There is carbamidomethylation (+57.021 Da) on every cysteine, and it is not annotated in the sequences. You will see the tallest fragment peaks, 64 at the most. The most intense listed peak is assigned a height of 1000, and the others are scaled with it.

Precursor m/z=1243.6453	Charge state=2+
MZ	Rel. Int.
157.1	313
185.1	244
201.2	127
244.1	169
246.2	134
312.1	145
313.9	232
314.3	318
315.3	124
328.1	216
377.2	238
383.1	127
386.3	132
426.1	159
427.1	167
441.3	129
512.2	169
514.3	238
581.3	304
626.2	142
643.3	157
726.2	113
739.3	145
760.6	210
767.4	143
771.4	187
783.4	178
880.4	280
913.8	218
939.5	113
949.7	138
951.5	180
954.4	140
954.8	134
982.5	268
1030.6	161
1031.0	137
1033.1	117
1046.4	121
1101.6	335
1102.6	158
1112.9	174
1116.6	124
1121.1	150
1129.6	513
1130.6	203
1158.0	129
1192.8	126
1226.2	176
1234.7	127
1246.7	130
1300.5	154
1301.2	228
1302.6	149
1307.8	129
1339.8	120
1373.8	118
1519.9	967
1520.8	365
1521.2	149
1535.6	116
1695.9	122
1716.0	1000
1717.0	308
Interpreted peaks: 246.2 (y2 +VK) | 377.2 (y3 +M) | 581.3 (y5 +GF) | 767.4 (y7 +AD) | 880.4 (y8 +L) | 951.5 (y9 +A) | 1192.8 (y11 +LK) | 1307.8 (y12 +D) | 1519.9 (y14 +PD) | 760.6 (y14^2) | 1716.0 (y16 +PV) | 1030.6 (y19^2 +SEQ) | 185.1 (b2 +AL) | 314.3 (b3 +E) | 427.1 (b4 +L) | 514.3 (b5 +S) | 643.3 (b6 +E) | 771.4 (b7 +Q) | 1121.1 (b21^2) | 157.1 (a2) | 939.5 (a9) | 1234.7 (p-18^2) | 1520.8 (y14 isotope) | 1717.0 (y16 isotope)
Candidate peptides:
1) ALELSEQPVPDDLKALADGFMVK (prob. 99%)
Modified residues: none
Molecular formula: C111H180N26O36S
Theoretical neutral mass: 2485.2774 Da
Mass error: -0.6 ppm
Matched intensity: 50%
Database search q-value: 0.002
Residues the ladder does not order: A1-L2, P8-V9, P10-D11, L13-K14, A17-D18, G19-F20, V22-K23

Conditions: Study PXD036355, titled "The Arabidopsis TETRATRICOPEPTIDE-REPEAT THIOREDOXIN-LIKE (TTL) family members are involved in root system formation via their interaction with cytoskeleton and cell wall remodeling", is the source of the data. In terms of species, the sample is from Arabidopsis thaliana. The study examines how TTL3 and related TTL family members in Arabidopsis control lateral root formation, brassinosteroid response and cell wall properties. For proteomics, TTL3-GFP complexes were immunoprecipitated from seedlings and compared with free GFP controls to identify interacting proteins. Peptides were generated by digestion with trypsin. Measurements were performed with Orbitrap Fusion as the instrument. Fragment tolerance: 0.5 m/z.